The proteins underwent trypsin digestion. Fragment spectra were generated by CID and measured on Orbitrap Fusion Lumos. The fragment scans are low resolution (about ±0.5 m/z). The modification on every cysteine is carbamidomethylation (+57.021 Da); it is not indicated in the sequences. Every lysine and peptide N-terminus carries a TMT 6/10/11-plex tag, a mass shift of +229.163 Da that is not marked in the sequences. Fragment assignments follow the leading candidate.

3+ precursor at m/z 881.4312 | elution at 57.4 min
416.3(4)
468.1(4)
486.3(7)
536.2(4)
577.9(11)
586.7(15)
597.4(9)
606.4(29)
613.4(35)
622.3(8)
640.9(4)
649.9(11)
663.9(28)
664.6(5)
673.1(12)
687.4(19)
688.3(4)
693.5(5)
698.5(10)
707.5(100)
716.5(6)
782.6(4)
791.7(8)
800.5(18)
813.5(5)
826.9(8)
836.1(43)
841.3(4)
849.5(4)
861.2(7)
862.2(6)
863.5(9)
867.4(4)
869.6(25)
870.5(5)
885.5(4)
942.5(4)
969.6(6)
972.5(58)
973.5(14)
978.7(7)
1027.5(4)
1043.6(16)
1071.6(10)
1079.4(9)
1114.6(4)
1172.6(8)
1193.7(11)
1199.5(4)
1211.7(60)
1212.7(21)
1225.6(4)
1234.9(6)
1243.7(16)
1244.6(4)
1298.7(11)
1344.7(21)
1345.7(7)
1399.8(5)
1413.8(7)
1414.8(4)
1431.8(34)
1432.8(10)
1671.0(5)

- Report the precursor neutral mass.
  Computed: 2641.272 Da. Method: (m/z − 1.00728) × 3.

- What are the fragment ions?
  y6+ = 687.4 | y8+ +PT = 885.5 | y9+ +S = 972.5 | y10+ +A = 1043.6 | y11+ +A = 1114.6 | y12+ +P = 1211.7 | y12++ = 606.4 | y13+ +S = 1298.7 | y13++ = 649.9 | y14+ +T = 1399.8 | b4+ = 597.4 | b6+ +SE = 813.5 | b7+ +E = 942.5 | b8+ +E = 1071.6 | b9+ +T = 1172.6 | b10+ +A = 1243.7 | b11+ +T = 1344.7 | b11++ = 673.1 | b12+ +S = 1431.8 | b12++ = 716.5 | b14++ +PA = 800.5 | b15+ +A = 1671.0 | b15++ = 836.1 | b18++ +SPT = 978.7 | y8-H2O+ = 867.4 | y12-H2O+ = 1193.7 | y13-H2O++ = 640.9 | b12-H2O+ = 1413.8 | b12-H2O++ = 707.5 | b14-H2O++ = 791.7 | b15-H2O++ = 826.9 | b18-H2O++ = 969.6 | y6+ M+1 = 688.3 | y9+ M+1 = 973.5 | y12+ M+1 = 1212.7 | b10+ M+1 = 1244.6 | b11+ M+1 = 1345.7 | b12-H2O+ M+1 = 1414.8 | b12+ M+1 = 1432.8

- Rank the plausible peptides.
  PAAQSEEETATSPAASPTPQSAER, high

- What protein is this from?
  Eukaryotic translation initiation factor 3 subunit B (Eif3b, Q8JZQ9), residues 64 to 87.

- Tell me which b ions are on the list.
  b4, b6, b7, b8, b9, b10, b11, b12, b14, b15 and b18.

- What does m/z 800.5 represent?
  m/z 800.5 is labelled b14++, which refers to the first 14 residues (PAAQSEEETATSPA), charge 2+.

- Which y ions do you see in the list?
  y6, y8, y9, y10, y11, y12, y13 and y14.